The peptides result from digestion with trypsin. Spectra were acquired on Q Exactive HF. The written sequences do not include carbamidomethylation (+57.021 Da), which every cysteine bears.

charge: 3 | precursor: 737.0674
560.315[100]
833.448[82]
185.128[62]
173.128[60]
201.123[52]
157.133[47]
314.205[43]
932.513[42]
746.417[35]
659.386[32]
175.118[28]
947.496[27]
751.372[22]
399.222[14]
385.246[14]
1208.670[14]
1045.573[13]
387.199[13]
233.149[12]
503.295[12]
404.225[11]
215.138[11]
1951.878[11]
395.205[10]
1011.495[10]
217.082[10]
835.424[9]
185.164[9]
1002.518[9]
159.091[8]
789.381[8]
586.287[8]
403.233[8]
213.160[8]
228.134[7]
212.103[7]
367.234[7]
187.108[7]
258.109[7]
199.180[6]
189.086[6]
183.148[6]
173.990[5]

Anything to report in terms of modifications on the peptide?
The answer is no.

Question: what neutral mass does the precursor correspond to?
The calculation (m/z − 1.00728) × 3 returns 2208.180 Da.

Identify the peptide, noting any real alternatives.
AIVDVAEGFVYLVSSVGVTGAR
Probability correct: 99%

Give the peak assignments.
175.118,y1
404.225,y4
503.295,y5
560.315,y6
659.386,y7
746.417,y8
833.448,y9
932.513,y10
1208.670,y12
185.128,b2
399.222,b4
387.199,y4-NH3
157.133,a2
173.128,int VT-CO
185.164,int IV-CO
187.108,int VS
201.123,int VT
213.160,int IV
258.109,int AEG

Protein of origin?
Uncharacterized protein (TSA, I1N9L7), residues 210 to 231; number of other genes with the same peptide: 3.

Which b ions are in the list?
b2 and b4.